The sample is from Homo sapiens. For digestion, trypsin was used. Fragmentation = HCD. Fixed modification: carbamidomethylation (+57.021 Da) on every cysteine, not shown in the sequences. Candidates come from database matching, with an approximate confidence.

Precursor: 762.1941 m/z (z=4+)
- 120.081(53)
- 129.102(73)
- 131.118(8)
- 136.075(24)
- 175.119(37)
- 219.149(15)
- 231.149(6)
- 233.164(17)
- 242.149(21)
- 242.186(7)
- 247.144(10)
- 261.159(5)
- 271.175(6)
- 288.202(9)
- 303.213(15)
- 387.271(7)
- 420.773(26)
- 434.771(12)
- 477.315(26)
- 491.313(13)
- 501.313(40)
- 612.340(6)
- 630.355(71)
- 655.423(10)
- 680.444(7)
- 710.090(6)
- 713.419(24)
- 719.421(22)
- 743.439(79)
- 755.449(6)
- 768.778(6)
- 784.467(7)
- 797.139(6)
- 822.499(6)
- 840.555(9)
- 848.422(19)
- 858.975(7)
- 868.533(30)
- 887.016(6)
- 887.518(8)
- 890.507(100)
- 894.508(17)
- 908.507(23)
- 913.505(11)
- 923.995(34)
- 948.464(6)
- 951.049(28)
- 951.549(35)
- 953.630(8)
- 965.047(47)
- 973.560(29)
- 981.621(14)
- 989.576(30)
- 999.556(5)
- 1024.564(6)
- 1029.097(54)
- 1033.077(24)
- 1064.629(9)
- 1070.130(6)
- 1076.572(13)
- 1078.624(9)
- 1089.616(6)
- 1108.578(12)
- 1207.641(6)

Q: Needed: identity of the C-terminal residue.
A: Arginine, written R.

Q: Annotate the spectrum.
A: y1 (175.12) | y2 (288.20) | y3 (387.27) | y4 (501.31) | y5 (630.36) | y6 (743.44) | y7 (890.51) | y8 (989.58) | y14^2+ (822.50) | y15^2+ (887.02) | y16^2+ (951.55) | y17^2+ (1033.08) | y18^2+ (1089.62) | b8 (755.45) | b9 (868.53) | b9^2+ (434.77) | b10 (981.62) | b10^2+ (491.31) | b16^2+ (858.98) | b17^2+ (908.51) | b18^2+ (965.05) | b19^2+ (1029.10) | b20^2+ (1078.62) | b20^3+ (719.42) | y2-17 (271.18) | y5-18 (612.34) | y17-17^2+ (1024.56) | a10 (953.63) | internal VF-28 (219.15) | internal FL-28 (233.16) | internal LK (242.19) | internal VF (247.14) | internal FL (261.16) | Imm-F (120.08) | Imm-Y (136.08) | y15^2+ isotope (887.52)

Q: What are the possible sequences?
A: GGVKRISGLIYEETRGVLKVFLENVIR - confident

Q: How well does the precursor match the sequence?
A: The theoretical value, m/z 762.1947, yields a relative error of -0.8 ppm.

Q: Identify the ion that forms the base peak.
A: That's y7 at m/z 890.507, in other words the last 7 residues (FLENVIR), charge 1+.